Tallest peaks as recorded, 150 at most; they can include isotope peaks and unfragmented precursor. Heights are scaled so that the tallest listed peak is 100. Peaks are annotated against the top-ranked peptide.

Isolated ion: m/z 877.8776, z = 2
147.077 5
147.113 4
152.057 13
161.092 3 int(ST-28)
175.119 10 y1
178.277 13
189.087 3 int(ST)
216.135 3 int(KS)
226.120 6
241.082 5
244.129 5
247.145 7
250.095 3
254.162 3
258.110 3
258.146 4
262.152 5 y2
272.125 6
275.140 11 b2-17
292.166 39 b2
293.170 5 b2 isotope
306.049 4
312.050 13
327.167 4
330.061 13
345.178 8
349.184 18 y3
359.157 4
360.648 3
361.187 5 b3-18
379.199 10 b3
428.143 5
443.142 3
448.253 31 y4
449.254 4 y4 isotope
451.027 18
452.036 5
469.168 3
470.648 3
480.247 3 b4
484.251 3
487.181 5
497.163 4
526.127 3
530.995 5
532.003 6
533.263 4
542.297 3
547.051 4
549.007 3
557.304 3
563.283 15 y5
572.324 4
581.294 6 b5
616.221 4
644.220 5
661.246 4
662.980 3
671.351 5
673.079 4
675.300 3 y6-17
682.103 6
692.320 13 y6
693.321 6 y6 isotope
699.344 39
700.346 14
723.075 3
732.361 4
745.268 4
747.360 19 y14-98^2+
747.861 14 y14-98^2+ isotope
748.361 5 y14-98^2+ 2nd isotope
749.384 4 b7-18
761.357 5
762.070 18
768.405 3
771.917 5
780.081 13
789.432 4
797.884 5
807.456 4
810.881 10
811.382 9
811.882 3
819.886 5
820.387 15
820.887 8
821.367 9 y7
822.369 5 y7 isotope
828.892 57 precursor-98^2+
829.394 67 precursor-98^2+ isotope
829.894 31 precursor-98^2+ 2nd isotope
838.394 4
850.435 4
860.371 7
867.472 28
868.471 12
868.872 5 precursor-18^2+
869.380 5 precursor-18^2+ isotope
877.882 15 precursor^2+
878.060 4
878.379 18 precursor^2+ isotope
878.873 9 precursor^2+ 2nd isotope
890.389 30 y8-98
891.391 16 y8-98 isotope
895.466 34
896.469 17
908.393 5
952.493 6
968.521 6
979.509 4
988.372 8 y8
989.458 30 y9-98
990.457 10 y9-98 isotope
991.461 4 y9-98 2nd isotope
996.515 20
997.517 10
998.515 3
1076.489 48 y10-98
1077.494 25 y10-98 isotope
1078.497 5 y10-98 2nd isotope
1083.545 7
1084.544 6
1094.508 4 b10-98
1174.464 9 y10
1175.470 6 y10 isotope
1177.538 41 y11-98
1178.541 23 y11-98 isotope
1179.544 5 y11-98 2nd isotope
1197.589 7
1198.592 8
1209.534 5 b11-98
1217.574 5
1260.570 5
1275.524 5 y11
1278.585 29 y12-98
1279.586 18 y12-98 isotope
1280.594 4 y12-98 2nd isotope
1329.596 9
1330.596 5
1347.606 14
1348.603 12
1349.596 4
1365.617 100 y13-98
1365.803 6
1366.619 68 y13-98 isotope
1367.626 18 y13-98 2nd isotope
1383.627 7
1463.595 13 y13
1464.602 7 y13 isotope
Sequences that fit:
1) YKSTTSVS[+79.9663]EEDVSSR	98%
PTMs: phosphorylation on S8; Elemental formula: C68H112N19O33P; Precursor error: -0.1 ppm; Measured neutral mass: 1753.741 Da

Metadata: The study's record names Saccharomyces cerevisiae and Homo sapiens. Sample conditions: extract: phosphopeptides (Fe(III)-IMAC enrichment). Data were collected on Orbitrap Fusion Lumos.